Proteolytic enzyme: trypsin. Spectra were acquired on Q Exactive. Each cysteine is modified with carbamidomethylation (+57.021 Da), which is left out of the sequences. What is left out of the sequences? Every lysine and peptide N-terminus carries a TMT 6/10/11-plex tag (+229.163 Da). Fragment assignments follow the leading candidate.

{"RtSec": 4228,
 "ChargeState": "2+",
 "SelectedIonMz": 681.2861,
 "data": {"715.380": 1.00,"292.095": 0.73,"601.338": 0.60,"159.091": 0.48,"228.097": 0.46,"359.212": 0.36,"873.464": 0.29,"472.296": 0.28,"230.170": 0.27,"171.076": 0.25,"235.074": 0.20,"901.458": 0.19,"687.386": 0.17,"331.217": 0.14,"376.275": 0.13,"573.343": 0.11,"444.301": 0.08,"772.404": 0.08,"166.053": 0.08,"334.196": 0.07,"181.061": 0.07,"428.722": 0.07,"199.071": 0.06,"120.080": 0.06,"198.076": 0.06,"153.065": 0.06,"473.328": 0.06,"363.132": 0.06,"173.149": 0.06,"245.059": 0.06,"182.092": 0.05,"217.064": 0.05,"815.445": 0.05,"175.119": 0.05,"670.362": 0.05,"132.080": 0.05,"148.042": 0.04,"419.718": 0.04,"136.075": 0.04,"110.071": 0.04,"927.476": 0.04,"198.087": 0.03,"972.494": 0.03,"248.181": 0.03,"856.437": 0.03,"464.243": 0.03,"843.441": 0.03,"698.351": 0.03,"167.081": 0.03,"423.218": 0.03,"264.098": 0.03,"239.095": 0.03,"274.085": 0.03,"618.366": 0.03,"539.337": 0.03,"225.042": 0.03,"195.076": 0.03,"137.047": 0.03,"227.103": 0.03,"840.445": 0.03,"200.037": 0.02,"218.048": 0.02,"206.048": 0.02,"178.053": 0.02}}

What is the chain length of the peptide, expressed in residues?
9 residues in total.

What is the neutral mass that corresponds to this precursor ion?
1360.558 Da; that is (m/z − 1.00728) times 2.

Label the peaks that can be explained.
166.053 = y1 +M(+15.99); 359.212 = b1 +E; 472.296 = b2 +L; 601.338 = b3 +E; 715.380 = b4 +N; 901.458 = b5 +W; 972.494 = b6 +A; 148.042 = y1-H2O; 235.074 = y2-H3PO4; 292.095 = y3-H3PO4; 363.132 = y4-H3PO4; 698.351 = b4-NH3; 331.217 = a1; 444.301 = a2; 573.343 = a3; 687.386 = a4; 873.464 = a5; 159.091 = imm W; 230.170 = whole tag

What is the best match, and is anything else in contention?
ELENWAGS(+79.97)M(+15.99) - 0.99

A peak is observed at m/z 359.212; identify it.
What appears at m/z 359.212 is b1, namely the first residue (E), charge 1+.

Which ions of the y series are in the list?
y1.

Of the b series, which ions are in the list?
b1, b2, b3, b4, b5 and b6.

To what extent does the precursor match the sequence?
theoretical_mz=681.2859; error=+0.2 ppm.